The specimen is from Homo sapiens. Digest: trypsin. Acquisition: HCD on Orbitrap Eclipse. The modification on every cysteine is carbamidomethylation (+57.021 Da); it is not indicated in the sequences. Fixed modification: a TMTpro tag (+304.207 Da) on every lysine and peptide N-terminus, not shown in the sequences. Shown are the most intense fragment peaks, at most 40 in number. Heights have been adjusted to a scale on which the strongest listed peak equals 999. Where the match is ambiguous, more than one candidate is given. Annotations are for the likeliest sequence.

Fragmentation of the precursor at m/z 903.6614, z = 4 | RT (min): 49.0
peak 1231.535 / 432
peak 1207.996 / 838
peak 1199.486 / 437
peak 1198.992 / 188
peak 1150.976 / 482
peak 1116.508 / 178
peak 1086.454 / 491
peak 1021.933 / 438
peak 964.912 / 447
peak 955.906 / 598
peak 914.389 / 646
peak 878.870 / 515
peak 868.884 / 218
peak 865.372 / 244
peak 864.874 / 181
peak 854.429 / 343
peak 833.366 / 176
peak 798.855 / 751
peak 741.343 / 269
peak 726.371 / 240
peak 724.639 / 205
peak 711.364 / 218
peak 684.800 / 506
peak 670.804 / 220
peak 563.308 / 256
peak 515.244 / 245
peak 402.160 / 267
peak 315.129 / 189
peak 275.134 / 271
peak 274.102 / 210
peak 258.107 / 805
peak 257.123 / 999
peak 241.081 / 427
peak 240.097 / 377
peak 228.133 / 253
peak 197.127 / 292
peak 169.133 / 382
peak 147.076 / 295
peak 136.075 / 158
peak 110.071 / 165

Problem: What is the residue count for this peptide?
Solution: A total of 29 residues.

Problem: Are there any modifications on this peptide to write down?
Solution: No, none.

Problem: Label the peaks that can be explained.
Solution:
147.08	y1 +Q
275.13	y2 +Q
563.31	b3 +GNS
726.37	b4 +Y
854.43	b5 +Q
1116.51	b7 +MM
1231.54	b8 +D
684.80	b9^2 +H
741.34	b10^2 +L
798.86	b11^2 +D
878.87	b12^2 +C
914.39	b13^2 +A
964.91	b14^2 +T
1021.93	b15^2 +N
1086.45	b16^2 +E
1150.98	b17^2 +E
1208.00	b18^2 +N
257.12	y2-H2O
258.11	y2-NH3
955.91	b14-H2O^2
1198.99	b18-H2O^2
1199.49	b18-NH3^2
169.13	PV-CO internal
197.13	PV internal
228.13	VQ internal
274.10	SGE internal
315.13	GEQ internal
402.16	SGEQ internal
110.07	imm(H)
136.08	imm(Y)

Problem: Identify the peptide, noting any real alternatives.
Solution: GNSYQMMDHLDCATNEENPVISGEQIVQQ
Match probability: 99%
Runners-up: none found

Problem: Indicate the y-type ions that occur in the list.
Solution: y1 and y2.

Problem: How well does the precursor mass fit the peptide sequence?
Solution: Calculated m/z 903.6647 implies an error of -3.7 ppm.

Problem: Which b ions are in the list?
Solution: b3, b4, b5, b7, b8, b9, b10, b11, b12, b13, b14, b15, b16, b17 and b18.